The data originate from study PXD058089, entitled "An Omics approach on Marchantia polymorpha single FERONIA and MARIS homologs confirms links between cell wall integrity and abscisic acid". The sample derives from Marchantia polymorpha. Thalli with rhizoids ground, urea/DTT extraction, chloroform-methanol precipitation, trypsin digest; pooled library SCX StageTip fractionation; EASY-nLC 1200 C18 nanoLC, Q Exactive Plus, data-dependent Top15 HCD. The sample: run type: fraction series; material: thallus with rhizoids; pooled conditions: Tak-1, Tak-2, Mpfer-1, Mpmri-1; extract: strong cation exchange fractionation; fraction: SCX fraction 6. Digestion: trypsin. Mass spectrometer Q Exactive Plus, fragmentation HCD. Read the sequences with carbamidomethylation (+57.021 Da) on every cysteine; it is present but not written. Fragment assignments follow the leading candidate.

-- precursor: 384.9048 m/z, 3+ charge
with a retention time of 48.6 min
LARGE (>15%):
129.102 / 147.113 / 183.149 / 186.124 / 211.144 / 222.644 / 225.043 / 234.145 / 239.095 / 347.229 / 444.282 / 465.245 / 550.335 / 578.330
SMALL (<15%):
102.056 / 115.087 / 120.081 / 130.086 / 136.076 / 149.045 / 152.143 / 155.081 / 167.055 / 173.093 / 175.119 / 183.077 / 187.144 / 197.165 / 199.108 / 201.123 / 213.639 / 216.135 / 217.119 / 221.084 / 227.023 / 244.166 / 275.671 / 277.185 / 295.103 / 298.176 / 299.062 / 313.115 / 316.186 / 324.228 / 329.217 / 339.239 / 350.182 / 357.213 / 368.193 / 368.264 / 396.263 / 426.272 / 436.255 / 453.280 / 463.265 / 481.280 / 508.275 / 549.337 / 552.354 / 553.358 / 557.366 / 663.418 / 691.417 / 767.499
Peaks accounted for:
y1	147.113
y2	234.145
y3	347.229
y4	444.282
y4 2+	222.644
y5	557.366
y7	767.499
y1-H2O	129.102
y1-NH3	130.086
y2-H2O	216.135
y2-NH3	217.119
y3-H2O	329.217
y4-H2O	426.272
y4-H2O 2+	213.639
b2-H2O	183.077
b4-H2O	368.193
b5-H2O	465.245
b6-H2O	578.330
b7-H2O	691.417
a1	102.056
a2	173.093
internal PL-CO	183.149
internal GK	186.124
internal LS	201.123
internal PL	211.144
internal PLS	298.176
internal PLL	324.228
internal KPL	339.239
internal GKPL	396.263
Peptide call: EAGKPLLPLSK (prob. 99%)
Theoretical neutral mass: 1151.6914 Da; Error: +1.0 ppm; Intensity explained: 73%; Bond coverage: 6 of 10; Residues the ladder does not order: E1-K4, P5-L6